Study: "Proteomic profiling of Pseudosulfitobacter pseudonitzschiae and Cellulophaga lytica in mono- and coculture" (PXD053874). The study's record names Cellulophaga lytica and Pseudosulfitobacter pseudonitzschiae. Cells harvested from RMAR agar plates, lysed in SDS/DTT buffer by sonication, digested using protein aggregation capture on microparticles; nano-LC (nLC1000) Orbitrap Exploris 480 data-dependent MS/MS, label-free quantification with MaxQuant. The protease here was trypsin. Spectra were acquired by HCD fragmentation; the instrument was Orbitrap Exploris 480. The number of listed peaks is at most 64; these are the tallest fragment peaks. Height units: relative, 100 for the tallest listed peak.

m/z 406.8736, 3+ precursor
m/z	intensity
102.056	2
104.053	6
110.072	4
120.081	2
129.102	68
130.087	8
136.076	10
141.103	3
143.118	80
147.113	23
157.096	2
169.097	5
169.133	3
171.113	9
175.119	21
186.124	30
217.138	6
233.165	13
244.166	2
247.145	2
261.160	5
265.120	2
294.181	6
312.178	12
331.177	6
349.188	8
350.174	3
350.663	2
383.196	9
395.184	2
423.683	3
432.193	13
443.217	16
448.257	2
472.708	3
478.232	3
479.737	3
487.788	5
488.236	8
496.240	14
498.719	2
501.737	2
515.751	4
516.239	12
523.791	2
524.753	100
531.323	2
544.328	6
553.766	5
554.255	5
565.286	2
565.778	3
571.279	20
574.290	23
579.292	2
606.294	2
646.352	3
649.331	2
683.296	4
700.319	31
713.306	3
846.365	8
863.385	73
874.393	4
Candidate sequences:
* AVGKYEQMHR (confidence 0.99)
Mods: none
Chemical formula: C52H83N17O15S
Monoisotopic mass: 1217.5975 Da
Share of listed intensity explained: 81%
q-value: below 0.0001
From protein: Two component transcriptional regulator, LytTR family (Celly_0312, F0RHN8)
Location: 114-123
Species: Cellulophaga lytica
Neutral mass: 1217.599 Da
Order not shown by the fragments: none
What each peak is: 102.056 = imm E; 104.053 = imm M; 110.072 = imm H; 129.102 = int(VG-CO); 136.076 = imm Y; 143.118 = a2; 157.096 = int(VG); 171.113 = b2; 175.119 = y1; 186.124 = int(GK); 312.178 = y2; 349.188 = int(GKY); 350.174 = y8 3+; 350.663 = y5 2+; 383.196 = y9 3+; 423.683 = y6-NH3 2+; 432.193 = y6 2+; 443.217 = y3; 448.257 = int(VGKY); 478.232 = int(GKYE); 496.240 = y7 2+; 515.751 = y8-H2O 2+; 516.239 = y8-NH3 2+; 524.753 = y8 2+; 554.255 = y4-NH3; 565.286 = y9-H2O 2+; 565.778 = y9-NH3 2+; 571.279 = y4; 574.290 = y9 2+; 683.296 = y5-NH3; 700.319 = y5; 846.365 = y6-NH3; 863.385 = y6